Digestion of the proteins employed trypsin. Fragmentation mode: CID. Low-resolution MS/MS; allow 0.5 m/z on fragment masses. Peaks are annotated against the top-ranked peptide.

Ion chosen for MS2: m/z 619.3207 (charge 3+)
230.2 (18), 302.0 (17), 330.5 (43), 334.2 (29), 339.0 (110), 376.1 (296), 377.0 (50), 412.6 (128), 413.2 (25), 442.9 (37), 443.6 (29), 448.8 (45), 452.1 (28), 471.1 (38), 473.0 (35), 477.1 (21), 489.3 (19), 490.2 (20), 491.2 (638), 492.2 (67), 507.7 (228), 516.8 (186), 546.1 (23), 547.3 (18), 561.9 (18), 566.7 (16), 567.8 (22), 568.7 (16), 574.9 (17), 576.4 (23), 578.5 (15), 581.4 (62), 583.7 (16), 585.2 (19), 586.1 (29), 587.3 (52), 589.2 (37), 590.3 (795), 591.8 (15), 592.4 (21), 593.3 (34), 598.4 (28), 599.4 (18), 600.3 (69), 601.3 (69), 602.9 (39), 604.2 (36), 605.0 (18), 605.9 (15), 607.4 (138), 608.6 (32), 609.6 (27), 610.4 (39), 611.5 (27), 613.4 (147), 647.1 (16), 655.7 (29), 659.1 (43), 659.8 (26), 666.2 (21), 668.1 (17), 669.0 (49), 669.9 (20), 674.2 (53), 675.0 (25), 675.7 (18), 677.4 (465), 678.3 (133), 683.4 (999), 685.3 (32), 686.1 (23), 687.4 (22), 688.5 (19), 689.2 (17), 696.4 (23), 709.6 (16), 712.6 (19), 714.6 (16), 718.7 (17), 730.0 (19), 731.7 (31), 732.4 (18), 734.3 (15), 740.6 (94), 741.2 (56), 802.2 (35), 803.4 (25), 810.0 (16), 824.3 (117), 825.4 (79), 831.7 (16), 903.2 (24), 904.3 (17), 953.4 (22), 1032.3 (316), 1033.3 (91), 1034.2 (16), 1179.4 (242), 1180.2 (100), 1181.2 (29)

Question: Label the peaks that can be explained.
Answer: {"376.1": "y1", "491.2": "y2", "677.4": "y3", "339.0": "y3(2+)", "824.3": "y4", "412.6": "y4(2+)", "953.4": "y5", "477.1": "y5(2+)", "600.3": "b4", "802.2": "b6", "452.1": "b7(2+)", "1032.3": "b8", "516.8": "b8(2+)", "1179.4": "b9", "590.3": "b9(2+)", "683.4": "b10(2+)", "740.6": "b11(2+)", "507.7": "b8-18(2+)", "613.4": "prec-18(3+)", "377.0": "y1 iso1", "492.2": "y2 iso1", "678.3": "y3 iso1", "825.4": "y4 iso1", "1033.3": "b8 iso1", "1180.2": "b9 iso1"}

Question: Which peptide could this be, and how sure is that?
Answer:
- [TMT6plex]-AAVESDTEFWDK[TMT6plex]: 0.99

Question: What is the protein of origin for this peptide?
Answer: PEX5-related protein (PEX5L, Q8IYB4, Homo sapiens), residues 271 to 282 (other genes whose proteins hold it: 1).

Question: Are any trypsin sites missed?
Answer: No missed cleavages.

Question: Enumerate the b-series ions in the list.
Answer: b4, b6, b7, b8, b9, b10 and b11.

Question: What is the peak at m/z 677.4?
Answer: The peak at m/z 677.4 is assigned to y3, which represents the last 3 residues (WDK), charge 1+.